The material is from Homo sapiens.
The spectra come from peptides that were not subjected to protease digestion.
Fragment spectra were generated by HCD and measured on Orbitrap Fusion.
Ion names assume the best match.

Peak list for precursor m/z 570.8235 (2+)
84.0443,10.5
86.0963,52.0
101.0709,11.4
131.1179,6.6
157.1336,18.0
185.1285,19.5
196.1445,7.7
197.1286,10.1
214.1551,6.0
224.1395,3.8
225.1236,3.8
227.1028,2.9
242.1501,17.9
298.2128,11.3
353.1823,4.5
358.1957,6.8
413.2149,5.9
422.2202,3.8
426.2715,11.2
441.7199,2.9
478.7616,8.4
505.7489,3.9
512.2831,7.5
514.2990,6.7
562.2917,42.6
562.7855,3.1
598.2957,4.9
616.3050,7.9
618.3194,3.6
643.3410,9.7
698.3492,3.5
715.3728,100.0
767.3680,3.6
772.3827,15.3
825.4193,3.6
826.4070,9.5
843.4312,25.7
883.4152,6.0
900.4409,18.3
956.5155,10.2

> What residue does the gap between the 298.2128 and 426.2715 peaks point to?
The gap comes to 128.0587. The residue that fits is glutamine (Q), residue mass 128.0586.

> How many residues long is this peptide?
Residues: 10.

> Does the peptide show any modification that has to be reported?
No modification to report.

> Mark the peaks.
84.0443 -> imm(E-H2O) | 86.0963 -> imm(L/I) | 101.0709 -> imm(Q) | 157.1336 -> a2 | 185.1285 -> b2 | 298.2128 -> b3 | 413.2149 -> y7-H2O 2+ | 422.2202 -> y7 2+ | 426.2715 -> b4 | 478.7616 -> y8 2+ | 512.2831 -> b9 2+ | 598.2957 -> internal PSREQ | 618.3194 -> y5 | 698.3492 -> y6-NH3 | 715.3728 -> y6 | 825.4193 -> y7-H2O | 826.4070 -> y7-NH3 | 843.4312 -> y7 | 956.5155 -> y8

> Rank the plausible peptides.
ALIQPSREQV (confidence 0.99)
Likely co-fragmented peptide: QLQEERPEL, charge 2, m/z 571.30; its peaks: 242.1501 -> b2 | 358.1957 -> y3 | 514.2990 -> y4 | 643.3410 -> y5 | 772.3827 -> y6 | 900.4409 -> y7